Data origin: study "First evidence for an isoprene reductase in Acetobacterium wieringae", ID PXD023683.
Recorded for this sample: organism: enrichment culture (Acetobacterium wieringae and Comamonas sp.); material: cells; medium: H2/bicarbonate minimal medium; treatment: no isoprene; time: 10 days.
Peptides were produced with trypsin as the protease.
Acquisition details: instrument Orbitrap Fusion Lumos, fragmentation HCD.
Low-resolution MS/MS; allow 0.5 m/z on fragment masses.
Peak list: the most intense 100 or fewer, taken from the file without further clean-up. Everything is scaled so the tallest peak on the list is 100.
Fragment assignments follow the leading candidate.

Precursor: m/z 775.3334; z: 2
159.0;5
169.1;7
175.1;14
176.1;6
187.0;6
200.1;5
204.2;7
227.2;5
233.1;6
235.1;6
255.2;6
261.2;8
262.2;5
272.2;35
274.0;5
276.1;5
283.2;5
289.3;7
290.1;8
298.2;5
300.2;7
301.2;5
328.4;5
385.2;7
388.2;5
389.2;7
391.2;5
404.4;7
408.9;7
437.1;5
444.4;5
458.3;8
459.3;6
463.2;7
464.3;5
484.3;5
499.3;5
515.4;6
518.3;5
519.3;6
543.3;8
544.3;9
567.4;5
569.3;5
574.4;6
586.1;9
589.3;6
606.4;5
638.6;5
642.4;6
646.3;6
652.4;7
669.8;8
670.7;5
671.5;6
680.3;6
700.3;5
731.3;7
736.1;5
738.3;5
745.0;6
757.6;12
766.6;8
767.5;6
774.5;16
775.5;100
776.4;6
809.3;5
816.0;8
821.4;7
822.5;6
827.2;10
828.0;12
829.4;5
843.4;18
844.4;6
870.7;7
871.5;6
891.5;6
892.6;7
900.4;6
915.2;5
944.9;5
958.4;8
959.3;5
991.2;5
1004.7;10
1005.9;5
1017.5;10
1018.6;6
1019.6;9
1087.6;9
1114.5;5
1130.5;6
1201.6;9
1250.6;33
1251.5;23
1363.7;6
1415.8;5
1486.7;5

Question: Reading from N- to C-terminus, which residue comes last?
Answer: Residue: arginine (R).

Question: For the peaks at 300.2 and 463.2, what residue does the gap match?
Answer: gap=163.0; residue=tyrosine (Y); residue mass=163.1

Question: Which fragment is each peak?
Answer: y1 +R (175.1), y2 +N (289.3), y5 +EFD (680.3), y6 +Y (843.4), y7 +D (958.4), y8 +E (1087.6), y8++ (544.3), y9 +Y (1250.6), y10 +I (1363.7), b2 +WI (300.2), b3 +Y (463.2), b4-H2O (574.4), a2 (272.2), p-H2O++ (766.6), y6 isotope (844.4), y7 isotope (959.3), y9 isotope (1251.5)

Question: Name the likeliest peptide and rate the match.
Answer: {"WIYEDYEFDNR": "99%"}

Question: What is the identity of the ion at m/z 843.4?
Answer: The ion observed at m/z 843.4 is y6. It represents the last 6 residues (YEFDNR), charge 1+.

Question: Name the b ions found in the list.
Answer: b2 and b3.

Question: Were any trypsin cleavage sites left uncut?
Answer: No missed sites.

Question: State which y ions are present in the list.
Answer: y1, y2, y5, y6, y7, y8, y9 and y10.